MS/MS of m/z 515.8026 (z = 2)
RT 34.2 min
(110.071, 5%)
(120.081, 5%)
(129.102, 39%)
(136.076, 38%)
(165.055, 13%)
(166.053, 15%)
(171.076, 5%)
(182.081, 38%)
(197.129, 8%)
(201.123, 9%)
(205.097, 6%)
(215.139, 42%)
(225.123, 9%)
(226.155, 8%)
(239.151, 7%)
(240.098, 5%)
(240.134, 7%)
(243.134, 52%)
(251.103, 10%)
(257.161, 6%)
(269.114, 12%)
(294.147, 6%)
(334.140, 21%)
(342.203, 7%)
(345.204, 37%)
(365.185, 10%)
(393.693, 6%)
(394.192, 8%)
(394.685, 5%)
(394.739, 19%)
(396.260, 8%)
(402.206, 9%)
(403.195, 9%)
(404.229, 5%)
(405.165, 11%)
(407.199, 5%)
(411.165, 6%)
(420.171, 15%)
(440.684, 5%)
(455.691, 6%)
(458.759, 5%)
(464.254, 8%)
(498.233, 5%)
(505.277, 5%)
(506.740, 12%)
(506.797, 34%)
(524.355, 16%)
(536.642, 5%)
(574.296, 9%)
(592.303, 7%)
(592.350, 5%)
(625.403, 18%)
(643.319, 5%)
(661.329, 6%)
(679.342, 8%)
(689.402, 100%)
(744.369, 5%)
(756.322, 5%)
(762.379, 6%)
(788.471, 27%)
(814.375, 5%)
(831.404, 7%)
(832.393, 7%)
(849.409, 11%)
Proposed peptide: EIVPKVAKM[Oxidation], probability 99%
Chemical formula: C46H83N11O13S
Share of listed intensity explained: 50%
Protein: HBS1-like protein (HBS1L, Q9Y450)
Residues: 157-165
Peak annotations: 166.053 y1; 197.129 internal-VP; 215.139 a2; 225.123 b2-H2O; 226.155 internal-PK; 243.134 b2; 294.147 y2; 342.203 b3; 345.204 y6 2+; 365.185 y3; 394.739 y7 2+; 396.260 internal-PKVA; 464.254 y4; 506.797 prec-H2O 2+; 524.355 internal-PKVAK; 592.350 y5; 625.403 y6-CH4SO; 689.402 y6; 788.471 y7

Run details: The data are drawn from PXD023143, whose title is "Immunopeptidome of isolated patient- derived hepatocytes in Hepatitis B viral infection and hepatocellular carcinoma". The biological source of the sample is Homo sapiens. Sample conditions: extract: HLA-I bound peptides (immunoprecipitation). Measurement was carried out with no protease digestion. Acquisition details: instrument Orbitrap Fusion Lumos, fragmentation HCD.